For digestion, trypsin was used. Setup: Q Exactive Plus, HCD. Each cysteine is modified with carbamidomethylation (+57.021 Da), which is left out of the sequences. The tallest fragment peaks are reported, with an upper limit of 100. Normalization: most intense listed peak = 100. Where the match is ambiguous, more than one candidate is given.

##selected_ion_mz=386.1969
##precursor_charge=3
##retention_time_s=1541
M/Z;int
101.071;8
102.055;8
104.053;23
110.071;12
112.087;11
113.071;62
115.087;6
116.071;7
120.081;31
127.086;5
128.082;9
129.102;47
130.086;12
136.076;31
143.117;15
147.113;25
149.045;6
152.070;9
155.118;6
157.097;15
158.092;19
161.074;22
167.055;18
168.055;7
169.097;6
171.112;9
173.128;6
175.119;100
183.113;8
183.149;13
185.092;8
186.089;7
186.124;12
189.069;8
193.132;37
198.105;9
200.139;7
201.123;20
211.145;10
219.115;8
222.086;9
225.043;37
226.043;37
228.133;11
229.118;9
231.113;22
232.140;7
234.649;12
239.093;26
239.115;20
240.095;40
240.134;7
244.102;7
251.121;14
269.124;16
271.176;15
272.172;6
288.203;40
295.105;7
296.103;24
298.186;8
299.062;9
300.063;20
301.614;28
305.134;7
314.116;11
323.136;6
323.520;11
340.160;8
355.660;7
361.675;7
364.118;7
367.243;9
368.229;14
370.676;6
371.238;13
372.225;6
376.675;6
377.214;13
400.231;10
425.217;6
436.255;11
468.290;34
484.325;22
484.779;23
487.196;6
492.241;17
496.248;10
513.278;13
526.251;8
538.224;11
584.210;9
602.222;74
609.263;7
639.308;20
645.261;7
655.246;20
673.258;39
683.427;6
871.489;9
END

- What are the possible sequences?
    THTM(+15.99)DAVPLR: 99%

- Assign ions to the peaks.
  y1 (175.119), b5 (602.222), y2 (288.203), b6 (673.258), y3²⁺ (193.132), b5²⁺ (301.614), M immonium (104.053), y4 (484.325), b6-H2O (655.246), b2 (239.115), y1-NH3 (158.092), y2-NH3 (271.176), y3-NH3 (368.229), H immonium (110.071), b5-CH4SO (538.224), R-NH3 immonium (112.087), y3-H2O (367.243), b5-H2O (584.210), b3 (340.160), b6-CH4SO (609.263), b4²⁺ (244.102), a6 (645.261), int TM(+15.99)D (364.118), b4 (487.196)